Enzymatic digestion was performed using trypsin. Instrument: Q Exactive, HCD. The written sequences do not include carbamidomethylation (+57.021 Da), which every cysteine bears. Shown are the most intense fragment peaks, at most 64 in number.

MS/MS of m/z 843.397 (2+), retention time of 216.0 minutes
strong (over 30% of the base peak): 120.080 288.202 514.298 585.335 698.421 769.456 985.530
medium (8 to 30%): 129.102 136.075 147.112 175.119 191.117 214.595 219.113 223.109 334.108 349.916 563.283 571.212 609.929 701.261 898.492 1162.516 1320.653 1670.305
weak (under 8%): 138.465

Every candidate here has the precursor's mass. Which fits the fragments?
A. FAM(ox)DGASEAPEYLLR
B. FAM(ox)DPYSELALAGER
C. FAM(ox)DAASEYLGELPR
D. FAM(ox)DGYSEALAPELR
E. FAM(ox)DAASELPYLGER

Answer: D, FAM(ox)DGYSEALAPELR.

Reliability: near certain
Matched peaks: 175.119 -> y1; 288.202 -> y2; 514.298 -> y4; 585.335 -> y5; 698.421 -> y6; 769.456 -> y7; 898.492 -> y8; 985.530 -> y9; 1320.653 -> y12; 219.113 -> b2; 701.261 -> b6; 191.117 -> a2; 334.108 -> int AM(ox)D; 120.080 -> F immonium; 136.075 -> Y immonium